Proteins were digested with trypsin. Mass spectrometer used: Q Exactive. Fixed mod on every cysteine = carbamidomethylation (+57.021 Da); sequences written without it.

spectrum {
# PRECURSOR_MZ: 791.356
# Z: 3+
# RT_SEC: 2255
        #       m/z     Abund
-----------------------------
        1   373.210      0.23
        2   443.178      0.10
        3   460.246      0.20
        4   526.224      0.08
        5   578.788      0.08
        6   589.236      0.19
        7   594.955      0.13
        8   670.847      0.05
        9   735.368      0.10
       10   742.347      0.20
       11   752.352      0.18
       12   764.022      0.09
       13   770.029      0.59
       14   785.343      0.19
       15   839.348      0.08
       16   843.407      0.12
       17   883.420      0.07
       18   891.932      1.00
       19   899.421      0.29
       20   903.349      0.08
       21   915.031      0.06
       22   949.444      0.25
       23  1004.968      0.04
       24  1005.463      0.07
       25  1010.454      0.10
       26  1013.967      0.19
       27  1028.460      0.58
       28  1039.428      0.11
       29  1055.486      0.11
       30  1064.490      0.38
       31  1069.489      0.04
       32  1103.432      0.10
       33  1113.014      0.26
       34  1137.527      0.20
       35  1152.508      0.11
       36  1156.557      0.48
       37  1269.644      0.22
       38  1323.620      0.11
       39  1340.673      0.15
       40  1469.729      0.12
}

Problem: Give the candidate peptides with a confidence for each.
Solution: M[Oxidation]PTEDPTDEALKEFYESPEK
Chance of being right: 99%

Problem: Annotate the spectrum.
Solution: 891.932 y15++ | 770.029 prec-CH4SO+++ | 1028.460 y8+ | 1156.557 y9+ | 1064.490 y18++ | 899.421 y7+ | 1113.014 y19++ | 949.444 y16++ | 373.210 y3+ | 1269.644 y10+ | 742.347 y19+++ | 460.246 y4+ | 1013.967 y17++ | 752.352 y6+ | 1340.673 y11+ | 1469.729 y12+ | 843.407 y14++ | 1055.486 y18-H2O++ | 1152.508 b11-CH4SO+ | 1039.428 b10-CH4SO+ | 443.178 int. PTED | 735.368 y12++ | 1010.454 y8-H2O+ | 1103.432 b10+ | 903.349 b8+ | 839.348 b8-CH4SO+ | 578.788 y9++ | 883.420 y15-NH3++ | 1005.463 y17-NH3++ | 670.847 y11++ | 1004.968 y17-H2O++